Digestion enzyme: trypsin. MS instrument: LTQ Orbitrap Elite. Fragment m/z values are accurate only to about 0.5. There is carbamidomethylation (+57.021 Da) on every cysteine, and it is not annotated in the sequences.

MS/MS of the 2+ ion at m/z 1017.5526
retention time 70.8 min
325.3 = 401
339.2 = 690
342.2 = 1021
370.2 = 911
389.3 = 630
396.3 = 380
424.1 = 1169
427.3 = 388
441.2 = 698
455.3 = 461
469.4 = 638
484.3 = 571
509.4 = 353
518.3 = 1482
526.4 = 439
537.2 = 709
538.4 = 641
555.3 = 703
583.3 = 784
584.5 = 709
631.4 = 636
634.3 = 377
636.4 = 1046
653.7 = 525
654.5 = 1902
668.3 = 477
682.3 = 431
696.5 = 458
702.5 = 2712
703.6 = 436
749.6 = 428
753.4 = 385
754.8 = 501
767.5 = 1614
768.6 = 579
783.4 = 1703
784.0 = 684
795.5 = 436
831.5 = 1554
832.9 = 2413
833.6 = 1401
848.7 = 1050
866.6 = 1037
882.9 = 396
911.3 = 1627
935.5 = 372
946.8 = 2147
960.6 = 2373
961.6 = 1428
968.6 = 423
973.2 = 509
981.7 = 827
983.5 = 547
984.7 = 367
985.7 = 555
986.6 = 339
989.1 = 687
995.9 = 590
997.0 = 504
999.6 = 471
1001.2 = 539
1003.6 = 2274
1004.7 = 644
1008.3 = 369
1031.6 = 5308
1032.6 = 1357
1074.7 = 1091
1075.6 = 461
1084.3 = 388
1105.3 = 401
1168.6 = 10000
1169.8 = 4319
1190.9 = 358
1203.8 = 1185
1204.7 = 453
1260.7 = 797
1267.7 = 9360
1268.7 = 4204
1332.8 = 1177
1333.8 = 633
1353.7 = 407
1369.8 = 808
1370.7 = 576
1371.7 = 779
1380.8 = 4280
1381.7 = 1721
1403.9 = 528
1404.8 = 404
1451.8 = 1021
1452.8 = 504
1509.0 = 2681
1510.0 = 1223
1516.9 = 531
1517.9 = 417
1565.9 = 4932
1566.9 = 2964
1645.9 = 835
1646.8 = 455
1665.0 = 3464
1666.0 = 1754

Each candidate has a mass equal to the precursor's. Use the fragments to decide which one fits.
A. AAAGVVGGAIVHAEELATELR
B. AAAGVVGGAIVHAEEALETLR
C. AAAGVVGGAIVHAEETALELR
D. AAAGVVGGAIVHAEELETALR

Best fit: B
The b and y ions that match come to 33 for A, 37 for B, 31 for C and 31 for D.

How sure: very strong, 99%
What each peak is:
m/z 342.2: a5
m/z 370.2: b5
m/z 389.3: y3
m/z 469.4: b6
m/z 518.3: y4
m/z 526.4: b7
m/z 555.3: a8
m/z 583.3: b8
m/z 631.4: y5
m/z 634.3: y11(2+)
m/z 636.4: b9-18
m/z 654.5: b9
m/z 702.5: y6
m/z 703.6: y6 iso1
m/z 749.6: b10-18
m/z 767.5: b10
m/z 768.6: b10 iso1
m/z 783.4: y15(2+)
m/z 831.5: y7
m/z 832.9: y16(2+)
m/z 866.6: b11
m/z 911.3: y18(2+)
m/z 946.8: y19(2+)
m/z 960.6: y8
m/z 961.6: y8 iso1
m/z 985.7: b12-18
m/z 986.6: b12-18 iso1
m/z 1003.6: b12
m/z 1004.7: b12 iso1
m/z 1031.6: y9
m/z 1032.6: y9 iso1
m/z 1074.7: b13
m/z 1075.6: b13 iso1
m/z 1168.6: y10
m/z 1169.8: y10 iso1
m/z 1203.8: b14
m/z 1204.7: b14 iso1
m/z 1267.7: y11
m/z 1268.7: y11 iso1
m/z 1332.8: b15
m/z 1333.8: b15 iso1
m/z 1380.8: y12
m/z 1381.7: y12 iso1
m/z 1403.9: b16
m/z 1404.8: b16 iso1
m/z 1451.8: y13
m/z 1452.8: y13 iso1
m/z 1509.0: y14
m/z 1510.0: y14 iso1
m/z 1516.9: b17
m/z 1517.9: b17 iso1
m/z 1565.9: y15
m/z 1566.9: y15 iso1
m/z 1645.9: b18
m/z 1665.0: y16
m/z 1666.0: y16 iso1